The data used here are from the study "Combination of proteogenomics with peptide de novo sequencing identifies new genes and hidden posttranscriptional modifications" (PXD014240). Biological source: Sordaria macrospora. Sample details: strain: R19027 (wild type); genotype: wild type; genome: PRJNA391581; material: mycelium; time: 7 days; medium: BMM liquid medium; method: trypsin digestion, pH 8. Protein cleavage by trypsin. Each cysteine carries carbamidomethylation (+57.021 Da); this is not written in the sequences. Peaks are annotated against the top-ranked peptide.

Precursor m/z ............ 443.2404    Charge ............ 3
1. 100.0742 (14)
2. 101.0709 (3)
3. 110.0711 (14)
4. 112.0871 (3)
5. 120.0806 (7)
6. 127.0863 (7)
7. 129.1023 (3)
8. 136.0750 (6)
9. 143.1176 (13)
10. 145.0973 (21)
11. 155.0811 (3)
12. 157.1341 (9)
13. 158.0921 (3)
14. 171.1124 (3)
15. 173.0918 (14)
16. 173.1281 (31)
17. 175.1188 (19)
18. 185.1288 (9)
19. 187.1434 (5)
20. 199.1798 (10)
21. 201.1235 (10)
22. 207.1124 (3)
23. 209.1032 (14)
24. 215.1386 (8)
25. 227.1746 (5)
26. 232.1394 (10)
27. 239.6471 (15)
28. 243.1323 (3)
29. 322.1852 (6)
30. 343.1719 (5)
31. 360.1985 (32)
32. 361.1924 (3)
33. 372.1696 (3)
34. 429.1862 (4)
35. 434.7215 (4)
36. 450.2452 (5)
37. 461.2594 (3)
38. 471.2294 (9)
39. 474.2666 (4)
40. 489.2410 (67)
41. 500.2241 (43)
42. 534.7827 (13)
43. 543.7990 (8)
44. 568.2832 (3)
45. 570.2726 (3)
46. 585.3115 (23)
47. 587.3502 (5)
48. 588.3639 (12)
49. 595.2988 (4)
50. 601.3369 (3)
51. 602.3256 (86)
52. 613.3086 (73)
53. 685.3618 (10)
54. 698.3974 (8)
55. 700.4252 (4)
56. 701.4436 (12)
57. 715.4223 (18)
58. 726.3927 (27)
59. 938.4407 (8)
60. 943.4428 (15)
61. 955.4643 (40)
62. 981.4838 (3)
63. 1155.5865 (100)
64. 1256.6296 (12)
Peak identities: {"175.1188": "y1", "232.1394": "y2", "360.1985": "y3", "489.2410": "y4", "602.3256": "y5", "209.1032": "b2", "372.1696": "b3", "429.1862": "b4", "500.2241": "b5", "613.3086": "b6", "726.3927": "b7", "158.0921": "y1-NH3", "343.1719": "y3-NH3", "471.2294": "y4-H2O", "595.2988": "b6-H2O", "585.3115": "a6", "698.3974": "a7", "157.1341": "int. AL-CO", "185.1288": "int. AL", "199.1798": "int. LL-CO", "215.1386": "int. LE-CO", "227.1746": "int. LL", "243.1323": "int. LE", "101.0709": "imm Q", "110.0711": "imm H", "112.0871": "imm R-NH3", "136.0750": "imm Y"}
Possible identities:
1. HAYGALLLEQGR (high)
Modified residues: none | Molecular formula: C59H94N18O17 | Calculated mass: 1326.7044 Da | Mass error: -3.8 ppm | Matched intensity: 53% | Bonds covered: 10 of 11 | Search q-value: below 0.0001 | Protein: TPR domain protein (SMACR_09518, A0A8S8ZQ85) | Protein positions: 479-490 | Species: Sordaria macrospora | Neutral mass: 1326.699 Da | Order not fixed by the main ion series: H1-A2